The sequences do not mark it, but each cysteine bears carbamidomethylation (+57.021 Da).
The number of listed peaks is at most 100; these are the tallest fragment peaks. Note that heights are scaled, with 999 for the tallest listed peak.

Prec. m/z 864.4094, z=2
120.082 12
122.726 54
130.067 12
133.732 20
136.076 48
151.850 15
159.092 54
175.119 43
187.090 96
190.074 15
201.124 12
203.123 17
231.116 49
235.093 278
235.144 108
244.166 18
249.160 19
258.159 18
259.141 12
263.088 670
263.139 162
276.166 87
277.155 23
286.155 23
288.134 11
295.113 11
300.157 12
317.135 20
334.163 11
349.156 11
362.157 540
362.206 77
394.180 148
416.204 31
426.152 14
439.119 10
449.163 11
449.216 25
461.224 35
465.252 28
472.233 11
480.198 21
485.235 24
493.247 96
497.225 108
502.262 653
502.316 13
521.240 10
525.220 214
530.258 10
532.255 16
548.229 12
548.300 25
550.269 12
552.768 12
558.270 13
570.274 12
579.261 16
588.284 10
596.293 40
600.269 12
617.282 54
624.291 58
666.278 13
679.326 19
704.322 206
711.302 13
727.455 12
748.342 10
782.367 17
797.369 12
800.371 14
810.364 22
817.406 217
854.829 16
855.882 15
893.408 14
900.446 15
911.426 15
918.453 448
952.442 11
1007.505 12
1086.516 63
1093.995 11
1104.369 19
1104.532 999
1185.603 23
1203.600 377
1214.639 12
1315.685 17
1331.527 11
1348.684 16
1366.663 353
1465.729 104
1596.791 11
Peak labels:
- 136.076: imm. Y
- 159.092: imm. W
- 175.119: y(1)
- 201.124: internal LS
- 203.123: internal MV-CO
- 231.116: internal MV
- 235.093: a(2)
- 235.144: internal VY-CO
- 258.159: y(2)-H2O
- 259.141: y(2)-NH3
- 263.088: b(2)
- 263.139: internal VY
- 276.166: y(2)
- 286.155: internal VW
- 288.134: internal WT
- 334.163: a(3)
- 362.157: b(3)
- 362.206: internal VYV
- 394.180: internal MVY
- 449.216: internal YVW
- 485.235: y(4)-NH3
- 493.247: internal MVYV
- 497.225: a(4)
- 502.262: y(4)
- 525.220: b(4)
- 550.269: internal YVWT
- 552.768: y(9)(2+)
- 596.293: a(5)
- 624.291: b(5)
- 704.322: y(6)
- 782.367: a(6)
- 800.371: y(7)-NH3
- 810.364: b(6)
- 817.406: y(7)
- 893.408: b(7)-H2O
- 900.446: y(8)-H2O
- 918.453: y(8)
- 1086.516: y(9)-H2O
- 1104.532: y(9)
- 1203.600: y(10)
- 1366.663: y(11)
- 1465.729: y(12)
Proposed peptide: MMVYVWTLSDPETR
Match confidence: confident, 99%
Mods: none
Formula: C77H118N18O23S2
Monoisotopic mass: 1726.8059 Da
Precursor error: -0.9 ppm
Share of listed intensity explained: 87%
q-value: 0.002
Protein: WD repeat-containing protein 1 (WDR1, O75083)
Protein's organism: Homo sapiens
Termini: one end was not made by the enzyme

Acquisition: Derived from Homo sapiens. The protein sample was treated with trypsin for digestion. Fragmented using HCD.